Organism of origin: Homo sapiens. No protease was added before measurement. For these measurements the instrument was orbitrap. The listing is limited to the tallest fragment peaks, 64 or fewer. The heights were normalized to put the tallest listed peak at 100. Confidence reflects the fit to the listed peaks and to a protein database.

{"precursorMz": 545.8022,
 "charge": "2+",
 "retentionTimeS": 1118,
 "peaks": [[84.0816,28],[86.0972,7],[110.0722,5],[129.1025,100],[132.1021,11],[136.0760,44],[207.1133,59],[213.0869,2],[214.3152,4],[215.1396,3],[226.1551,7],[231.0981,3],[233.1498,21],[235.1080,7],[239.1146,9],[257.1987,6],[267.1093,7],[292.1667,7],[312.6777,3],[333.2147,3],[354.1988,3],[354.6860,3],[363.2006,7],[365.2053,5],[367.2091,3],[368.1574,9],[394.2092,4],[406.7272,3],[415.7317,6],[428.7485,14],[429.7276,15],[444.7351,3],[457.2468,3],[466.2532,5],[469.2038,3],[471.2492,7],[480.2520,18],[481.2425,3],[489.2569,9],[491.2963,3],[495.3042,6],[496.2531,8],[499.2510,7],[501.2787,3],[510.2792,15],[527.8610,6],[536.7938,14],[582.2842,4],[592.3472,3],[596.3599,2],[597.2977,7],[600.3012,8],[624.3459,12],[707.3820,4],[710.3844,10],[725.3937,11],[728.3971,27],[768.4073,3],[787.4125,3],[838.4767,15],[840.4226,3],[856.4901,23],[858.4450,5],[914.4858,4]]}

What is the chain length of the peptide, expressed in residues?
Its length is 9 residues.

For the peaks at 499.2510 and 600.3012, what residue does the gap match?
Gap 101.0502: threonine (T), residue mass 101.0477.

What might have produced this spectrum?
AYKKTHETL (near certain)

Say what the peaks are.
a2 = 207.11, imm(Y) = 136.08, imm(K-NH3) = 84.08, y6 = 728.40, y7 = 856.49, y2 = 233.15, b8^2+ = 480.25, y8^2+ = 510.28, y7-H2O = 838.48, b7^2+ = 429.73, p-H2O^2+ = 536.79, y7^2+ = 428.75, y1 = 132.10, y6-H2O = 710.38, internal TH = 239.11, internal THE = 368.16, internal KTHE = 496.25, y5 = 600.30, b2 = 235.11, b8-H2O^2+ = 471.25, b3 = 363.20, internal YK = 292.17, internal HE = 267.11, y4 = 499.25, imm(L/I) = 86.10, internal KK = 257.20, internal KKTH = 495.30, b7 = 858.45, imm(H) = 110.07, b6^2+ = 365.21, y5-H2O = 582.28, y2-H2O = 215.14, y8-H2O^2+ = 501.28, internal ET = 231.10, b5 = 592.35, b4 = 491.30, y4-H2O = 481.24, internal THET = 469.20, internal KTH = 367.21, internal ET-H2O = 213.09

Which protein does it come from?
Tumor protein D53 (TPD52L1, Q16890), residues 95 to 103.

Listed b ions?
b2, b3, b4, b5, b6, b7 and b8.

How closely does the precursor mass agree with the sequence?
m/z (calc) = 545.7982; error = +7.3 ppm.